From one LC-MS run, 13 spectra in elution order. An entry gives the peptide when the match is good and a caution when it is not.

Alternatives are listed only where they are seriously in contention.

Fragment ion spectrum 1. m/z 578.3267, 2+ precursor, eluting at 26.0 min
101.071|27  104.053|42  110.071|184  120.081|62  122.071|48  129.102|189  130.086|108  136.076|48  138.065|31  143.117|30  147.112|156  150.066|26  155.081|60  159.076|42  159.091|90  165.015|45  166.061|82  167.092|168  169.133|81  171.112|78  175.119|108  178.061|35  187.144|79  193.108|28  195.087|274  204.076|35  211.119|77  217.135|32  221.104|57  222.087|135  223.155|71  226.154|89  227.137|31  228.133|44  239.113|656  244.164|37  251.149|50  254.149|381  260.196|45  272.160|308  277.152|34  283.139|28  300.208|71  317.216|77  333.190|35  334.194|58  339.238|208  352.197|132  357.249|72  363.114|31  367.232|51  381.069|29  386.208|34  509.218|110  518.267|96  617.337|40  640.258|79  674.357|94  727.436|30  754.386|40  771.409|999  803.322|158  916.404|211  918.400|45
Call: LGTIPGVGGTQR
Est. probability: 99%
Peak assignments:
- y8, 771.41
- b3-H2O, 254.15
- b3, 272.16
- y1, 175.12
- y5, 518.27
- y7, 674.36
- b2, 171.11
- b4-H2O, 367.23
- y6, 617.34
- y8-NH3, 754.39
- a3, 244.16
- y8++, 386.21
- a2, 143.12
- Q immonium, 101.07

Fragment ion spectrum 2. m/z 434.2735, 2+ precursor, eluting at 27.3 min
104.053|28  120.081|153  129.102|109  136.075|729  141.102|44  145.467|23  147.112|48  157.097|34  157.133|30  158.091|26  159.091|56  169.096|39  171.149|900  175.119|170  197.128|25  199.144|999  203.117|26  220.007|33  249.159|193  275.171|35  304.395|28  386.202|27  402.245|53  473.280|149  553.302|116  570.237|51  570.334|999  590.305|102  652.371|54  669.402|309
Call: VVVPALNR
Est. probability: 90%
Peak assignments:
- b2, 199.14
- y5, 570.33
- a2, 171.15
- y6, 669.40
- y1, 175.12
- y4, 473.28
- y5-NH3, 553.30
- y6-NH3, 652.37
- y3, 402.25
- internal-PA-CO, 141.10
- internal-PA, 169.10
- y1-NH3, 158.09
- internal-VP, 197.13

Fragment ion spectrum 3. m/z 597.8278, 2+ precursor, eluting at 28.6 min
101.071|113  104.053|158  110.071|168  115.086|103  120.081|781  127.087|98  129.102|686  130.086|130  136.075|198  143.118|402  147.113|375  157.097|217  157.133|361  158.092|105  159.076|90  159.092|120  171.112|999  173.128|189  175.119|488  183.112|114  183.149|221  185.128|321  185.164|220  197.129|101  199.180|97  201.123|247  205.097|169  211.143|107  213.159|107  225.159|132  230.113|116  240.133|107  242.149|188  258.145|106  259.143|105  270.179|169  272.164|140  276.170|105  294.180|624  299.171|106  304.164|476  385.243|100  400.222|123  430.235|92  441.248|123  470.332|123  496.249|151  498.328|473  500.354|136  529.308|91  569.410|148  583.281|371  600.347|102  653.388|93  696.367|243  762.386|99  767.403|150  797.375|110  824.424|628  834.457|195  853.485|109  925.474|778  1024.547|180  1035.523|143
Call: VAVTGALSYTGR
Est. probability: 99%
Peak assignments:
- b2, 171.11
- y9, 925.47
- y8, 824.42
- y1, 175.12
- a2, 143.12
- y5, 583.28
- y6, 696.37
- Y immonium, 136.08
- internal-GAL, 242.15
- y10, 1024.55
- b3, 270.18
- y4, 496.25
- y7, 767.40
- internal-TGA, 230.11
- internal-VTG-H2O, 240.13
- internal-VTG, 258.15
- y1-NH3, 158.09

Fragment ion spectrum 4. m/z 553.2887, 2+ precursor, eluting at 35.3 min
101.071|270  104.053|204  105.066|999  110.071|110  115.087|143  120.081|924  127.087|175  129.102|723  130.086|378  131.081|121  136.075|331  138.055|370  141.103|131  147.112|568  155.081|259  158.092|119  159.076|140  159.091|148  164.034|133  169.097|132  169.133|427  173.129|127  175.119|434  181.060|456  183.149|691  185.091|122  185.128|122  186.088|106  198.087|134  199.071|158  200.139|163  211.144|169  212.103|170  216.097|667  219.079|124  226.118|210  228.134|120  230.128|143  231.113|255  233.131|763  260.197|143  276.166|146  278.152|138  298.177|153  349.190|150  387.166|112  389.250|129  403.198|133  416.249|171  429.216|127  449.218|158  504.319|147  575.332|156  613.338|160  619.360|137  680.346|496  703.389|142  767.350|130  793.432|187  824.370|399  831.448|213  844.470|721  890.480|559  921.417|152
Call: SQPISMLAMK
Est. probability: 95%
Peak assignments:
- y1-H2O, 129.10
- b2, 216.10
- y1, 147.11
- y8, 890.48
- y6, 680.35
- y1-NH3, 130.09
- Q immonium, 101.07
- M immonium, 104.05
- y7, 793.43
- internal-PISMLA, 613.34
- b2-NH3, 199.07
- internal-PIS, 298.18
- y3, 349.19
- y2, 278.15
- b2-H2O, 198.09
- internal-SMLA, 403.20
- internal-PISM, 429.22

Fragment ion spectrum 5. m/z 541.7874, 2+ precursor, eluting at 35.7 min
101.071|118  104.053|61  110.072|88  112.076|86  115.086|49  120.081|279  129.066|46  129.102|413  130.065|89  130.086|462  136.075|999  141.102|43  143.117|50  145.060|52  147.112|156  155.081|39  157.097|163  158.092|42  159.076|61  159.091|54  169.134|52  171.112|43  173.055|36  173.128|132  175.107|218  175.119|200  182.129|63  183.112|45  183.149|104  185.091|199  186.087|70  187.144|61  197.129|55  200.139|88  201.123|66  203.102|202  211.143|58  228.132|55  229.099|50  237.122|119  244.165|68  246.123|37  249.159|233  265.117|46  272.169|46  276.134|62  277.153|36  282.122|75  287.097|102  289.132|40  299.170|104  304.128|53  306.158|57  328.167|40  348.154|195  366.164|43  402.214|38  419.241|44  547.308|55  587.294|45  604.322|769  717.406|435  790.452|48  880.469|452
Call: TTYIGQLMR
Est. probability: 99%
Peak assignments:
- Y immonium, 136.08
- y5, 604.32
- y7, 880.47
- y6, 717.41
- internal-YI-CO, 249.16
- a2, 175.11
- b2, 203.10
- y1, 175.12
- b2-H2O, 185.09
- b3-H2O, 348.15
- internal-TY-CO, 237.12
- Q immonium, 101.07
- internal-IGQ, 299.17
- internal-GQ, 186.09
- M immonium, 104.05
- y2, 306.16
- y4, 547.31
- internal-IG-CO, 143.12
- internal-TY, 265.12
- y5-NH3, 587.29
- y3, 419.24
- internal-IG, 171.11
- b3, 366.16
- y1-NH3, 158.09
- y2-NH3, 289.13
- y3-NH3, 402.21
- internal-YI, 277.15

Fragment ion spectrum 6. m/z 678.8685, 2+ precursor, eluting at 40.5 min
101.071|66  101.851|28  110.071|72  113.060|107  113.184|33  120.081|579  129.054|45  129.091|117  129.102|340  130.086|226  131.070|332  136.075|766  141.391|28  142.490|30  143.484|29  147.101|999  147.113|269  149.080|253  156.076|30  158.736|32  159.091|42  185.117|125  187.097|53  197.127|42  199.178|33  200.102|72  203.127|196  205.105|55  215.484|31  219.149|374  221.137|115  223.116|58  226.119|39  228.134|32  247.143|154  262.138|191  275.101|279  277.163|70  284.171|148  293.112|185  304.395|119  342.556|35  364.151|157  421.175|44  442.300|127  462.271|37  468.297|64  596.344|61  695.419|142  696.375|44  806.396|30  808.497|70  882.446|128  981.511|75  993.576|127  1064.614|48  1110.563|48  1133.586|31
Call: none found

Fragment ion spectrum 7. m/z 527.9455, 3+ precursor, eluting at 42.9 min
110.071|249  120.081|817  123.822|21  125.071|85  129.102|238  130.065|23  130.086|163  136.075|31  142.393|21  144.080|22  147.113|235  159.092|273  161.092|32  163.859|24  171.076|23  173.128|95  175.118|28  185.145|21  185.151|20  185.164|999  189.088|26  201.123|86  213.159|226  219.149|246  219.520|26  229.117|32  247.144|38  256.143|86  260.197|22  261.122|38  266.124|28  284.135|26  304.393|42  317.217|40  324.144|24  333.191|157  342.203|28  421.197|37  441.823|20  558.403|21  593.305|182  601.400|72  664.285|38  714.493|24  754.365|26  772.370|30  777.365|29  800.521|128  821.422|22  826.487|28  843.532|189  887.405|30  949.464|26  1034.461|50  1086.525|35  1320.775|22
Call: VIPWHQDLPYWK
Est. probability: 90%
Peak assignments:
- a2, 185.16
- W immonium, 159.09
- H immonium, 110.07
- y1-H2O, 129.10
- y1, 147.11
- b2, 213.16
- y4, 593.31
- y1-NH3, 130.09
- y2, 333.19
- internal-DL-CO, 201.12
- internal-PWHQD, 664.29
- internal-PY, 261.12
- internal-PWH, 421.20
- y8, 1086.53
- internal-DL, 229.12
- Y immonium, 136.08
- internal-PWHQDL, 777.37
- internal-HQ, 266.12
- y7, 949.46
- internal-WH, 324.14
- y6, 821.42

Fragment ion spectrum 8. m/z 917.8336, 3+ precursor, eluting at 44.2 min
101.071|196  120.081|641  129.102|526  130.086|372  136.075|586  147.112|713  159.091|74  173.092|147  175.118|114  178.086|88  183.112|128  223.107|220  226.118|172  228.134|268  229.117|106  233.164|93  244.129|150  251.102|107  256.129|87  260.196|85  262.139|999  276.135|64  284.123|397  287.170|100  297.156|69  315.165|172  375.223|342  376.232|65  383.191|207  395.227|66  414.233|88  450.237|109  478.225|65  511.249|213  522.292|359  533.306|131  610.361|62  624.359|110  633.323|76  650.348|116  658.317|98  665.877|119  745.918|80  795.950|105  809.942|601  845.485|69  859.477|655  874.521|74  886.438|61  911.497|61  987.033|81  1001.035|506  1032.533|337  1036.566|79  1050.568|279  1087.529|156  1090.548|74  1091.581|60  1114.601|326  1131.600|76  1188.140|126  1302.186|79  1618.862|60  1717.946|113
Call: unidentified

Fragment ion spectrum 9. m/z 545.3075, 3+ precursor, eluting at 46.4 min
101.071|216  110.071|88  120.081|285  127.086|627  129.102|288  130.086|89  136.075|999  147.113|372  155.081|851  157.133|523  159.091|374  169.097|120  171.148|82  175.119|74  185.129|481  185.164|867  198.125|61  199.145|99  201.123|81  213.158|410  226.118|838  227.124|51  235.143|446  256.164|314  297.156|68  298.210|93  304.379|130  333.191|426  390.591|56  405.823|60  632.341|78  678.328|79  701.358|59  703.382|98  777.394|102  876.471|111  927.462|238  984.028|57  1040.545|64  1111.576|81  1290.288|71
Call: GPAIALALSHAGLEWK
Est. probability: 99%
Peak assignments:
- b2, 155.08
- b3, 226.12
- a2, 127.09
- internal-AI-CO, 157.13
- internal-AI, 185.13
- y2, 333.19
- W immonium, 159.09
- y1, 147.11
- internal-AIA, 256.16
- y1-H2O, 129.10
- y8, 927.46
- internal-PA, 169.10
- y6, 703.38
- internal-IAL, 298.21
- y1-NH3, 130.09
- H immonium, 110.07
- internal-LS, 201.12
- y10, 1111.58
- y5, 632.34
- y9, 1040.55
- a3, 198.13

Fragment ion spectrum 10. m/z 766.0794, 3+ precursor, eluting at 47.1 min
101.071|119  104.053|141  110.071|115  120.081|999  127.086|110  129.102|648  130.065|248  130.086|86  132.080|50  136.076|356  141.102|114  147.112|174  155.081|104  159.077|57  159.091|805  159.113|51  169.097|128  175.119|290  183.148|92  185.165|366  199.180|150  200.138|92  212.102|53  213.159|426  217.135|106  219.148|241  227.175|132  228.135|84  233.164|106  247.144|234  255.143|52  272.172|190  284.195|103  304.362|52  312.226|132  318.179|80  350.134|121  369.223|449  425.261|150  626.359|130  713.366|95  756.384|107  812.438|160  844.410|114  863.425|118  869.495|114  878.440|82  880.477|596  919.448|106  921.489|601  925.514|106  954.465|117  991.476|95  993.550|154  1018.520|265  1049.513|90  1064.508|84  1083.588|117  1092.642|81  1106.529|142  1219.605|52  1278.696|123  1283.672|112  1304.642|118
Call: KAAEGADIYVWVLPHQFVPR
Est. probability: 90%
Peak assignments:
- F immonium, 120.08
- W immonium, 159.09
- y7, 880.48
- Y immonium, 136.08
- y1, 175.12
- b10, 1018.52
- y2, 272.17
- y8, 993.55
- y10, 1278.70
- Q immonium, 101.07
- H immonium, 110.07
- b3-H2O++, 127.09
- b8, 756.38
- b9, 919.45
- b2, 200.14
- y9, 1092.64
- y2-NH3, 255.14

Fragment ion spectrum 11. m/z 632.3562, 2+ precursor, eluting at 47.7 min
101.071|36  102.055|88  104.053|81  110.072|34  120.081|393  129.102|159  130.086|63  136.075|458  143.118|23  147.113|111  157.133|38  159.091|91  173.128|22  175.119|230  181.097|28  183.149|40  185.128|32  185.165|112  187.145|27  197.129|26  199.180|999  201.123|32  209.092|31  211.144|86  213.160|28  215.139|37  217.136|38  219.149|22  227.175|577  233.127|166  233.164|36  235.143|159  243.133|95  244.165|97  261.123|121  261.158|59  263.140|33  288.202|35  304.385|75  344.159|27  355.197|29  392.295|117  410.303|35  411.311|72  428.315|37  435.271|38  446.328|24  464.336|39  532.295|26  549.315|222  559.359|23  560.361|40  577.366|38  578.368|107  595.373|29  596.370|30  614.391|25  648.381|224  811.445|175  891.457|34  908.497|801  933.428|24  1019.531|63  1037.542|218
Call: LLEPYVNFLR
Est. probability: 99%
Peak assignments:
- a2, 199.18
- y7, 908.50
- b2, 227.18
- Y immonium, 136.08
- F immonium, 120.08
- y1, 175.12
- y5, 648.38
- y4, 549.32
- y8, 1037.54
- y6, 811.45
- internal-PY-CO, 233.13
- internal-YV-CO, 235.14
- internal-PY, 261.12
- internal-LE, 243.13
- E immonium, 102.06
- y8-H2O, 1019.53
- internal-FL, 261.16
- y3, 435.27
- internal-LE-CO, 215.14
- internal-FL-CO, 233.16
- y2, 288.20
- internal-YV, 263.14

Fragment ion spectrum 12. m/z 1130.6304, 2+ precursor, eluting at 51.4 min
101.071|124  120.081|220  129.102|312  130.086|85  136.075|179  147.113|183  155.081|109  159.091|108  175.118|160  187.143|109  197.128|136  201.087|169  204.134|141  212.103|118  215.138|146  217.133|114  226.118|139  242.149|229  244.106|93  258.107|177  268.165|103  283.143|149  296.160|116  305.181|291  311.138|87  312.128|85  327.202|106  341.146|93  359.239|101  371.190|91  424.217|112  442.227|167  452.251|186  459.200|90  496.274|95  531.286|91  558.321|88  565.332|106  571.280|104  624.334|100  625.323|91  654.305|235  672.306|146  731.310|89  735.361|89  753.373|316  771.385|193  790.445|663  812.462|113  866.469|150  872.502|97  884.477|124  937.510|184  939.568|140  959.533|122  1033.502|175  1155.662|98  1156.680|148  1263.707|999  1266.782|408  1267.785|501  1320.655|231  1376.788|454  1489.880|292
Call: EALQETVILPTKFPQLFTGK
Est. probability: 99%
Peak assignments:
- y11, 1263.71
- y7, 790.45
- y12, 1376.79
- b7-H2O, 753.37
- y1-H2O, 129.10
- y13, 1489.88
- y3, 305.18
- b6-H2O, 654.31
- internal-LQ, 242.15
- F immonium, 120.08
- b7, 771.39
- y4, 452.25
- y8, 937.51
- y1, 147.11
- internal-QE, 258.11
- b2, 201.09
- b4, 442.23
- b8-H2O, 866.47
- y2, 204.13
- internal-PQ, 226.12
- Q immonium, 101.07
- b8, 884.48
- b3-H2O, 296.16
- b4-H2O, 424.22
- internal-PTK, 327.20
- y5, 565.33
- b5, 571.28
- internal-LQE, 371.19
- y1-NH3, 130.09

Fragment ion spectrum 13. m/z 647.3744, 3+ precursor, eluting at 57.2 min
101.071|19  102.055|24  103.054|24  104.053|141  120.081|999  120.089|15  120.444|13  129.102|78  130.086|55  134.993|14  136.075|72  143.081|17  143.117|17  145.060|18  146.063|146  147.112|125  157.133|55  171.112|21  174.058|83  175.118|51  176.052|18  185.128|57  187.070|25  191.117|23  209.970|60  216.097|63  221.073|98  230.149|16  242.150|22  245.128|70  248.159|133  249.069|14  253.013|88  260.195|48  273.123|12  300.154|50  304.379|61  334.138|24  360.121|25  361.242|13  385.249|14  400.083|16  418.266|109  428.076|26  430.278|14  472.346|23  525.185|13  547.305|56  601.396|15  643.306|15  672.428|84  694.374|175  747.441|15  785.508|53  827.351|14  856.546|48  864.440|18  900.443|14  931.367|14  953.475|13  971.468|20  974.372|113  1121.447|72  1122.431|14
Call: SGALGEQLGSALALAEVLLK
Est. probability: 99%
Peak assignments:
- y1, 147.11
- y6, 672.43
- y1-H2O, 129.10
- b3, 216.10
- y1-NH3, 130.09
- y7, 785.51
- y8, 856.55
- y2, 260.20
- E immonium, 102.06
- y4, 472.35
- b11, 971.47
- Q immonium, 101.07
- b2, 145.06
- b7, 643.31
- y5, 601.40
- b10, 900.44
- b11-H2O, 953.48

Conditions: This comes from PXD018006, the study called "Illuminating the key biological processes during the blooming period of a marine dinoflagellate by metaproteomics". This one is from Prorocentrum donghaiense. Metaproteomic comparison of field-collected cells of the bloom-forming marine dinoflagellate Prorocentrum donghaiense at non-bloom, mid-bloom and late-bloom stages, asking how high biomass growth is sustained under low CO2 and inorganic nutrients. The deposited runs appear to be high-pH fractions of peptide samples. Trypsin digestion, Strata-X C18 desalting, high-pH reversed-phase fractionation into 10 fractions, each analysed twice by nano-LC-MS/MS on a Q Exactive HF, data-dependent top-30 acquisition, label-free. The sample: material: cells (field phytoplankton); setting: coastal sea, dinoflagellate bloom area; extract: tryptic peptides, high-pH reversed-phase fraction. The proteins were cleaved with trypsin. These are HCD spectra acquired on Q Exactive HF.